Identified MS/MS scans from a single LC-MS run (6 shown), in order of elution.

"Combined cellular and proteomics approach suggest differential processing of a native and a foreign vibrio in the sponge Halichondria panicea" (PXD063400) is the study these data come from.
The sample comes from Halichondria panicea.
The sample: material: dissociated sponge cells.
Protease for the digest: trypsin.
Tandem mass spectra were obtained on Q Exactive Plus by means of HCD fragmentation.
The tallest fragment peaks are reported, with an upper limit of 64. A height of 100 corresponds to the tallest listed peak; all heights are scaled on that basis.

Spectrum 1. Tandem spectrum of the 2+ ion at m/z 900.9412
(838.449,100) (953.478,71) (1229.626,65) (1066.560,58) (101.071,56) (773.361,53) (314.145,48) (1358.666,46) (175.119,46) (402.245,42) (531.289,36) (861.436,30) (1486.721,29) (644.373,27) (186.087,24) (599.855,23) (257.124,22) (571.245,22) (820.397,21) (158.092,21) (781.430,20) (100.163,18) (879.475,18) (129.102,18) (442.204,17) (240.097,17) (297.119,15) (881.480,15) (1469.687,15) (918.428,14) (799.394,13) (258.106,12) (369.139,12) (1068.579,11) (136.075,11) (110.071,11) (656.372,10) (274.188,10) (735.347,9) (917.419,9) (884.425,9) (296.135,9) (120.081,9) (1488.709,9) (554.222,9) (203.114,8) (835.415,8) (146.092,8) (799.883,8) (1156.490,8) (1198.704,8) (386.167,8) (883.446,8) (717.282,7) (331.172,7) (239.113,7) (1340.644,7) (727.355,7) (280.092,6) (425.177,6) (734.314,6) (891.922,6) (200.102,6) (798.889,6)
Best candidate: NAQQEYLDGHIEGAVR with an M+1 precursor, probability 99%
Calculated mass: 1798.8598 Da; From protein: Thiosulfate/3-mercaptopyruvate sulfurtransferase (A0A6C0SMR9); Residues whose order the peaks leave open: N1-A2, G13-A14
Peak annotations: y1 (175.119), y2 (274.188), y4 (402.245), y5 (531.289), y6 (644.373), y7 (781.430), y8 (838.449), y9 (953.478), y10 (1066.560), y11 (1229.626), y12 (1358.666), y13 (1486.721), b2 (186.087), b3 (314.145), b4 (442.204), b5 (571.245), b6 (734.314), b10 (1156.490), y13-NH3 (1469.687), y13-NH3++ (735.347), y14-H2O++ (798.889), b3-H2O (296.135), b3-NH3 (297.119), b4-NH3 (425.177), b5-NH3 (554.222), b6-NH3 (717.282), a2 (158.092), parent-NH3++ (891.922), AQ internal (200.102), QE-H2O internal (240.097), QQ internal (257.124), QE internal (258.106), QQE internal (386.167), immonium Q (101.071), immonium H (110.071), immonium Y (136.075), y14-H2O++ 13C (799.394)

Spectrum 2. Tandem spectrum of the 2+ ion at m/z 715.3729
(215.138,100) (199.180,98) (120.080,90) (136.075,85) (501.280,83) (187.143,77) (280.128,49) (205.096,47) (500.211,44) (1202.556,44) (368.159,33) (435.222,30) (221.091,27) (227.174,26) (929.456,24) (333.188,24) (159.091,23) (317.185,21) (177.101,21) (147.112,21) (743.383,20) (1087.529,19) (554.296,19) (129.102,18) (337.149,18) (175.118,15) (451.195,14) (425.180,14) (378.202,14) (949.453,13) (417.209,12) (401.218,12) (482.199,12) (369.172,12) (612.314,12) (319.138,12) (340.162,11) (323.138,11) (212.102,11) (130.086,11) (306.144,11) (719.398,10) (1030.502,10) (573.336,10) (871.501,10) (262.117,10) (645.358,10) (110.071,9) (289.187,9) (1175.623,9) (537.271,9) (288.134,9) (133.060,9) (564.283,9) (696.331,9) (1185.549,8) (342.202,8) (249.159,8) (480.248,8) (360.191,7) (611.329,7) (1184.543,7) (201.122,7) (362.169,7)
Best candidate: ILDGTWNQPAWK with an M+1 precursor, probability 99%
Calculated mass: 1427.7197 Da; From protein: Thiosulfate/3-mercaptopyruvate sulfurtransferase (A0A6C0SMR9); Residues whose order the peaks leave open: N7-Q8, P9-A10
Peak annotations: y1 (147.112), y2 (333.188), y4 (501.280), y6 (743.383), y7 (929.456), y8 (1030.502), y9 (1087.529), y10 (1202.556), b2 (227.174), b3 (342.202), y1-H2O (129.102), y1-NH3 (130.086), y5-NH3 (612.314), y10-H2O (1184.543), a2 (199.180), NQP internal (340.162), immonium W (159.091), y10-H2O 13C (1185.549)

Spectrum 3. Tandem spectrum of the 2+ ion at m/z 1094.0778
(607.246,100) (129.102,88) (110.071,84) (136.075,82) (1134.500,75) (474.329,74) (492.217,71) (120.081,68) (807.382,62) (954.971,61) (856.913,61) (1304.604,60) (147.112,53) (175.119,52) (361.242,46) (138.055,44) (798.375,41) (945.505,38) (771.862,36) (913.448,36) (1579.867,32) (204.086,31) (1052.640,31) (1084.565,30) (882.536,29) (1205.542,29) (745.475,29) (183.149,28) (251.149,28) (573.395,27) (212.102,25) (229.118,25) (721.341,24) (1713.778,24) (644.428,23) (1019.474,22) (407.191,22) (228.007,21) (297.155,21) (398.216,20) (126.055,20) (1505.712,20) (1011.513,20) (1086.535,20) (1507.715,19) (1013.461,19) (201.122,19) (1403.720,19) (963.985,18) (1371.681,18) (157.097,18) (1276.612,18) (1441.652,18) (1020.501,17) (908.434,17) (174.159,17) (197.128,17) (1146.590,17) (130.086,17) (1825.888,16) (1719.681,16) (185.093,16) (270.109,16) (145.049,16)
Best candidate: RYGDDLGLEDAVHTAVLTLK with an M+1 precursor, probability 99%
Calculated mass: 2185.1379 Da; From protein: Proteasome subunit alpha type (A0A3Q8QF12); Residues whose order the peaks leave open: R1-D4, L6-E9
Peak annotations: y1 (147.112), y3 (361.242), y4 (474.329), y5 (573.395), y6 (644.428), y7 (745.475), y8 (882.536), y10 (1052.640), y15 (1579.867), b4 (492.217), b5 (607.246), b9 (1019.474), b10 (1134.500), b11 (1205.542), b12 (1304.604), b13 (1441.652), b13++ (721.341), b14++ (771.862), b15++ (807.382), b16++ (856.913), b17 (1825.888), b17++ (913.448), b18++ (963.985), b19++ (1020.501), y1-H2O (129.102), y1-NH3 (130.086), b15-H2O++ (798.375), b18-H2O++ (954.971), b19-H2O++ (1011.513), a12 (1276.612), parent-H2O++ (1084.565), DL-CO internal (201.122), DL internal (229.118), immonium H (110.071), immonium Y (136.075)

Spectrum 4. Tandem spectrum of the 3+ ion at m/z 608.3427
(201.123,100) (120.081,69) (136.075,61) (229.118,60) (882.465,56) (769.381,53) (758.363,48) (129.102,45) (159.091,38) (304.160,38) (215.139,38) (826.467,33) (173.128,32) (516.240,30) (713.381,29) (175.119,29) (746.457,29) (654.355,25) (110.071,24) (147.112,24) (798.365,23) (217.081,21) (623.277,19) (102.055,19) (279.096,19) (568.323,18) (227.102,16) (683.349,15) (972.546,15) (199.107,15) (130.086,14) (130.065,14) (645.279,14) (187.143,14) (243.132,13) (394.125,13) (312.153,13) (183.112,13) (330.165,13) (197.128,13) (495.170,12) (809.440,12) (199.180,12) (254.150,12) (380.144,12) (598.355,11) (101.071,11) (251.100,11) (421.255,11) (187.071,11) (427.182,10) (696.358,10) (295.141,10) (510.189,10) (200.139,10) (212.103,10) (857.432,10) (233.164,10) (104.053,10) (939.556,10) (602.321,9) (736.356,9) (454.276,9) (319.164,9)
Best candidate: DLKLENLLLDAEGHIK with an M+2 precursor, probability 99%
Calculated mass: 1820.0044 Da; From protein: non-specific serine/threonine protein kinase (A0A6C0SMX4); Residues whose order the peaks leave open: D1-L2, K3-N6, A11-E12, G13-I15
Peak annotations: y1 (147.112), y4 (454.276), y6 (654.355), y7 (769.381), y8 (882.465), b2 (229.118), b6 (713.381), b7 (826.467), b8 (939.556), y1-H2O (129.102), y1-NH3 (130.086), y6-NH3++ (319.164), b6-NH3 (696.358), b7-NH3 (809.440), a2 (201.123), immonium E (102.055), immonium H (110.071)

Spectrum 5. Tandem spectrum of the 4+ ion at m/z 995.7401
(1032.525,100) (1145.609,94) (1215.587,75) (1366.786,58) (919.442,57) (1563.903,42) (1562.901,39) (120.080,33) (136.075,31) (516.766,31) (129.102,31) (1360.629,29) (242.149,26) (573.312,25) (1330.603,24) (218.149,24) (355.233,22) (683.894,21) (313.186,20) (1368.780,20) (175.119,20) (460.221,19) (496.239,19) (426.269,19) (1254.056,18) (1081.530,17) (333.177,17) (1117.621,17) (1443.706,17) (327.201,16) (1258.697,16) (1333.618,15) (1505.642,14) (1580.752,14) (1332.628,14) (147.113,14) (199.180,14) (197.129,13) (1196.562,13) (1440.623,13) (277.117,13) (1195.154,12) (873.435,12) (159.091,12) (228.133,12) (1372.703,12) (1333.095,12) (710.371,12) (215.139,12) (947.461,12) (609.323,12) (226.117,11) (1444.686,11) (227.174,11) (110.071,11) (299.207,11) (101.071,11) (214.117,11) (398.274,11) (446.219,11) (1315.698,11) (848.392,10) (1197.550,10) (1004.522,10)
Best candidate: AMSRPFGTALLIGGVDDDGPQLWHLDPSGTYTLYDAK with an M+2 precursor, probability 99%
Calculated mass: 3976.9306 Da; From protein: Proteasome subunit alpha type (A0A3Q8QFZ6); Residues whose order the peaks leave open: A1-R4, P5-A9, G13-V15, G19-W23, P27-T30
Peak annotations: y1 (147.113), y2 (218.149), y3 (333.177), y4 (496.239), y5 (609.323), y6 (710.371), y7 (873.435), y11 (1215.587), y12 (1330.603), y13 (1443.706), y14 (1580.752), y19++ (1081.530), y21++ (1196.562), y22++ (1254.056), y25++ (1360.629), b4 (446.219), b9 (919.442), b9++ (460.221), b10 (1032.525), b10++ (516.766), b11 (1145.609), b11++ (573.312), b12 (1258.697), y1-H2O (129.102), a11 (1117.621), TL-H2O internal (197.129), LL-CO internal (199.180), GGV internal (214.117), TL internal (215.139), PQ internal (226.117), LL internal (227.174), IGG internal (228.133), QL internal (242.149), IGGV internal (327.201), immonium Q (101.071), immonium H (110.071), immonium F (120.080), immonium Y (136.075), immonium W (159.091)

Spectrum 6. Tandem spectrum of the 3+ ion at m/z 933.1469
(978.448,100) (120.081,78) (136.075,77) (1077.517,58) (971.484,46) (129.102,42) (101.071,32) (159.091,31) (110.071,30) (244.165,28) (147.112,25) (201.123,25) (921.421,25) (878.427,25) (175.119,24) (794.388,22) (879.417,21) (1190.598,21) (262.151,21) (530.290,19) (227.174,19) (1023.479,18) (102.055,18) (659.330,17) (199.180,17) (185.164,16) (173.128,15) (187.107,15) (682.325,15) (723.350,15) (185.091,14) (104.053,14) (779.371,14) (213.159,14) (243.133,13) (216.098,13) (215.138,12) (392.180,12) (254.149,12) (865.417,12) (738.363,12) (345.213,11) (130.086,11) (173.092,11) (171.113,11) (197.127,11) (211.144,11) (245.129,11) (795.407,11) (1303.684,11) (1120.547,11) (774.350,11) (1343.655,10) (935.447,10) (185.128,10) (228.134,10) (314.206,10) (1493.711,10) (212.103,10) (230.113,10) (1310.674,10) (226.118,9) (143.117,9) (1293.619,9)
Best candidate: YTQSN[Deamidated]GARPFGISLLIVGFDEGQTPK with an M+1 precursor, probability 85%
Calculated mass: 2795.4130 Da; From protein: Proteasome subunit alpha type (A0A3S8NUZ9); Residues whose order the peaks leave open: Y1-I12, S13-L14, G22-Q23
Peak annotations: y1 (147.112), y2 (244.165), y3 (345.213), y5 (530.290), y6 (659.330), y7 (774.350), y8 (921.421), y9 (978.448), y10 (1077.517), y11 (1190.598), y12 (1303.684), b12 (1293.619), b14 (1493.711), y1-H2O (129.102), y1-NH3 (130.086), y4-H2O++ (228.134), b13-NH3++ (682.325), b14-H2O++ (738.363), b15-NH3++ (795.407), GI-CO internal (143.117), GI internal (171.113), IS-CO internal (173.128), IV-CO internal (185.164), LL-CO internal (199.180), IS internal (201.123), TQ-H2O internal (212.103), IV internal (213.159), QS internal (216.098), LL internal (227.174), TQ internal (230.113), PF internal (245.129), ISL internal (314.206), immonium Q (101.071), immonium E (102.055), immonium F (120.081), immonium Y (136.075)